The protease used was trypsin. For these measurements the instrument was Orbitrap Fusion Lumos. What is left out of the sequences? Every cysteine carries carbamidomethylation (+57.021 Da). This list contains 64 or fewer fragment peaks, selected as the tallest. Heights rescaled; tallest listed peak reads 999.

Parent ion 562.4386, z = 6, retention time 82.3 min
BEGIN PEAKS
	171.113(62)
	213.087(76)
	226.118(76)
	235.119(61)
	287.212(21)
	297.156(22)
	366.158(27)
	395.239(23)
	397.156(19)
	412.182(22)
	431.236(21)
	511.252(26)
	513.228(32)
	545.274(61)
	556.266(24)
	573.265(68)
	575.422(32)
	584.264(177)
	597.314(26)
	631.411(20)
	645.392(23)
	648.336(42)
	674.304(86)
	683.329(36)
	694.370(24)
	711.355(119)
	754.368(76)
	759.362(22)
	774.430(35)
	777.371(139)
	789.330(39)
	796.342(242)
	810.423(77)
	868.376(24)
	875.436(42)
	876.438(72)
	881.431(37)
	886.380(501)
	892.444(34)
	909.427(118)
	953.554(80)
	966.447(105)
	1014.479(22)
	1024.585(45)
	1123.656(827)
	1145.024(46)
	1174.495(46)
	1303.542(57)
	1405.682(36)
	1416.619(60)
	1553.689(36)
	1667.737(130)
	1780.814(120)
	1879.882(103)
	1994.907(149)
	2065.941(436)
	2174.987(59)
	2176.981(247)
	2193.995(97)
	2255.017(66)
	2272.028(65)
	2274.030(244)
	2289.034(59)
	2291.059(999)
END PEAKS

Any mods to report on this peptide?
No, nothing to report.

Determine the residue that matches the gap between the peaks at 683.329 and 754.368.
Observed difference: 71.039. Matching residue: alanine (A). Residue mass: 71.037.

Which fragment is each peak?
171.113,b2
213.087,PD internal
226.118,PQ internal
235.119,PH internal
297.156,PQA internal
366.158,PHM internal
412.182,PQAD internal
511.252,PQADV internal
513.228,PHMF internal
584.264,PHMFA internal
674.304,y5
683.329,b6
754.368,b7
789.330,y6
868.376,y7-18
886.380,y7
966.447,b9
1014.479,y8
1174.495,y9
1303.542,y10
1416.619,y11
1553.689,y12
1667.737,y13
1780.814,y14
1879.882,y15
1994.907,y16
2065.941,y17
2176.981,y18-17
2193.995,y18
2274.030,y19-17
2291.059,y19

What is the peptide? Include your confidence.
AVPHMFAPDIPQADVINHLECKPDTTHCR
Estimated probability: 99%
Could also be: none